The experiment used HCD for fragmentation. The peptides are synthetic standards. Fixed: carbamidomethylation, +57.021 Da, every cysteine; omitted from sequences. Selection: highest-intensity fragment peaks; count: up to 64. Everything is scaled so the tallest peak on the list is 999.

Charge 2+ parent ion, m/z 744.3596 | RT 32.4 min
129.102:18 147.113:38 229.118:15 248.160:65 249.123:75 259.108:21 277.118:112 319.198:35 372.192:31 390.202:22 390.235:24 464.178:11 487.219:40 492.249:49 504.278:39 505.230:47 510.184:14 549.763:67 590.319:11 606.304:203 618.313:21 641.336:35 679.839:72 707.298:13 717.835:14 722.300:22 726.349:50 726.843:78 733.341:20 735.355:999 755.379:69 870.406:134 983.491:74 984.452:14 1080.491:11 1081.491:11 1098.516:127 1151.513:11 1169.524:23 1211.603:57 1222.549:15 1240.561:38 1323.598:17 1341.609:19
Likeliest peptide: EFLDLDNHNAATK, confident
Mods: none
Chemical formula: C64H98N18O23
Precursor mass error: -0.4 ppm
Matched intensity: 93%
Explained peaks: 129.102 y1-H2O | 147.113 y1 | 229.118 LD internal | 248.160 y2 | 249.123 a2 | 259.108 b2-H2O | 277.118 b2 | 319.198 y3 | 372.192 b3-H2O | 390.202 b3 | 390.235 y4 | 487.219 b4-H2O | 492.249 y9(2+) | 504.278 y5 | 505.230 b4 | 549.763 y10(2+) | 590.319 a5 | 606.304 y11(2+) | 618.313 b5 | 641.336 y6 | 679.839 y12(2+) | 733.341 b6 | 735.355 precursor-H2O(2+) | 755.379 y7 | 870.406 y8 | 983.491 y9 | 984.452 b8 | 1081.491 y10-NH3 | 1098.516 y10 | 1151.513 b10-H2O | 1169.524 b10 | 1211.603 y11 | 1222.549 b11-H2O | 1240.561 b11 | 1323.598 b12-H2O | 1341.609 b12